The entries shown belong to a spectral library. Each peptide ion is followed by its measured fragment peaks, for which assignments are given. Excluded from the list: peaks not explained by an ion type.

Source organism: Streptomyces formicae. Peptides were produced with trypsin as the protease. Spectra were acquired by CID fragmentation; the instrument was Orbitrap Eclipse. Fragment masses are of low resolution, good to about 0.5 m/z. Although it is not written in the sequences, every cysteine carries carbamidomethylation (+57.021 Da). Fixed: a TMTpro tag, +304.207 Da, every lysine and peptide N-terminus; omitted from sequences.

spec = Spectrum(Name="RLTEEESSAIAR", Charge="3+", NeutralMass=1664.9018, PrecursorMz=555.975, masses=[746.32,710.87,654.33,549.95,467.19,604.34,733.35,531.76,862.45,402.74,546.83,517.25,618.75,175.08,645.31,575.26,863.41,546.44,605.29,658.47,229.09,430.32,991.43,499.24,916.50,359.22,1205.69,231.14,496.20], heights=[1000,961,870,635,589,587,481,477,447,385,373,275,253,201,187,178,161,159,129,125,108,107,98,97,93,93,79,76,71], ion=["b11^2","b10^2","b9^2","p-H2O^3","b5^2","y6","y7","b6^2","y8","b4^2","y10^2","y5","b8^2","y1","b9-H2O^2","b7^2","y8 iso1","a2","y6 iso1","b3-NH3","y2-NH3","y4","y9","y5-H2O","b5-NH3","y3","y11","b1^2","y9^2"])
Assignment confidence: 0.99

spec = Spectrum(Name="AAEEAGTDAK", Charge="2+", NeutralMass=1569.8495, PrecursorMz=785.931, masses=[1049.49,522.34,866.50,776.93,1195.58,705.36,995.55,576.34,376.18,776.37,451.29,833.48,1050.46,1124.56,795.54,447.30,637.40,1120.41,738.48,934.44,977.51,706.25,1196.53,1031.45,548.35,1106.53,1092.52,677.40,867.59,935.48,996.46], heights=[1000,846,378,348,312,308,252,233,194,194,166,146,143,136,127,121,112,109,106,94,50,47,43,40,36,32,27,26,25,21,18], ion=["b8","y2","y6","p-H2O^2","y9","b4","y7","b3","b1","b5","y1","b6","b8 iso1","y8","y5","b2","y3","b9","y4","b7","y7-H2O","b4 iso1","y9 iso1","b8-H2O","a3","y8-H2O","a9","a4","y6 iso1","b7 iso1","y7 iso1"])
Assignment confidence: 0.99

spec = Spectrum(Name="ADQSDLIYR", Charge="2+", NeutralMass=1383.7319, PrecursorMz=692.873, masses=[564.35,821.39,894.48,491.23,683.94,934.44,1047.68,1210.56,451.23,895.42,1009.51,321.16,822.41,376.33,619.38,1211.56,877.52,876.49,1010.34,1019.53,338.20], heights=[1000,963,712,608,554,252,239,194,107,104,90,79,75,65,54,49,41,39,38,33,33], ion=["y4","b5","y7","b2","p-H2O^2","b6","b7","b8","y3","y7 iso1","y8","y2-NH3","b5 iso1","b1","b3","b8 iso1","y7-NH3","y7-H2O","y8 iso1","a7","y2"])
Assignment confidence: 0.99

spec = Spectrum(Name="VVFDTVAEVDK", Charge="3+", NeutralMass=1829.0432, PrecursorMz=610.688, masses=[566.35,583.47,632.82,518.80,451.31,483.26,665.40,965.52,567.33,794.43,966.54,548.29,866.48,1036.65,865.45,632.41,690.37,452.26,1165.54,666.24,397.71,765.43,1037.66,795.50,867.47,1166.59], heights=[1000,946,588,480,312,297,205,190,157,85,70,69,60,59,51,50,46,36,31,30,21,20,20,17,12,11], ion=["y2","b8^2","b9^2","b7^2","y1","b6^2 or y6^2","y3","b6","y2 iso1","y4","b6 iso1","y2-H2O","b5","b7","y5","b3-H2O","b10^2","y1 iso1","b8","y3 iso1","y4^2","b4","b7 iso1","y4 iso1","b5 iso1","b8 iso1"])
Assignment confidence: 0.99

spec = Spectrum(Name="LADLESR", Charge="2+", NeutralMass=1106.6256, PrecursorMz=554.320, masses=[846.50,504.26,604.34,262.12,545.32,418.34,933.52,690.37,505.09,717.49,245.10,847.52,175.04,818.49,489.25,691.24,718.31], heights=[1000,803,794,616,118,89,77,75,69,59,40,39,31,22,21,14,11], ion=["b5","y4","b3","y2","p-H2O^2","b1","b6","y6","y4 iso1","b4","y2-NH3","b5 iso1","y1","a5","b2","y6 iso1","b4 iso1"])
Assignment confidence: 0.99